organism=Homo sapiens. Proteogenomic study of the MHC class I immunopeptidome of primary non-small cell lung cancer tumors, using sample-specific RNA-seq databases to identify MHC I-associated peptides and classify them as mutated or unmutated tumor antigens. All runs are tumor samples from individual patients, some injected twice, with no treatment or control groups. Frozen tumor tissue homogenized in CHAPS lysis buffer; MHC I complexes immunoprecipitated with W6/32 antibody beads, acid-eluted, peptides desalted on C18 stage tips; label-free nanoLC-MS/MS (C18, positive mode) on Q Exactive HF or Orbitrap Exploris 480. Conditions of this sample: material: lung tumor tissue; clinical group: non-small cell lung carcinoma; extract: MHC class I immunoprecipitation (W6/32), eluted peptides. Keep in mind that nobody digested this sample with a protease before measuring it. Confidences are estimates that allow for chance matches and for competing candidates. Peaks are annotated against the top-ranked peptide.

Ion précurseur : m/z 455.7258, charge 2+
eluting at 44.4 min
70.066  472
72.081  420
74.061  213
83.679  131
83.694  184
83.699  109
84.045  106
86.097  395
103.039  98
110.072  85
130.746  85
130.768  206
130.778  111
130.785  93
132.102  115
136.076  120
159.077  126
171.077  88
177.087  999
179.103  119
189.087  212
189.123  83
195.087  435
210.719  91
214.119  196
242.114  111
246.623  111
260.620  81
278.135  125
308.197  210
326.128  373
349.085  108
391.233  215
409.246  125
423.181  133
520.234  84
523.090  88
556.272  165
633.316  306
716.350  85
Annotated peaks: 177.09 y2 +SA, 278.14 y3 +T, 195.09 b2 +GH, 326.13 b3 +M, 423.18 b4 +P, 520.23 b5 +P, 260.62 b5 2+, 633.32 b6 +L, 159.08 y2-H2O, 716.35 b7-H2O, 171.08 internal-TS-H2O, 189.09 internal-TS, 308.20 internal-PPL, 409.25 internal-PPLT, 70.07 Imm-P, 74.06 Imm-T, 86.10 Imm-L/I, 110.07 Imm-H
Suggested sequence: GHMPPLTSA (99%)
Mods: none | Elemental formula: C39H63N11O12S | Bonds covered: 6 of 8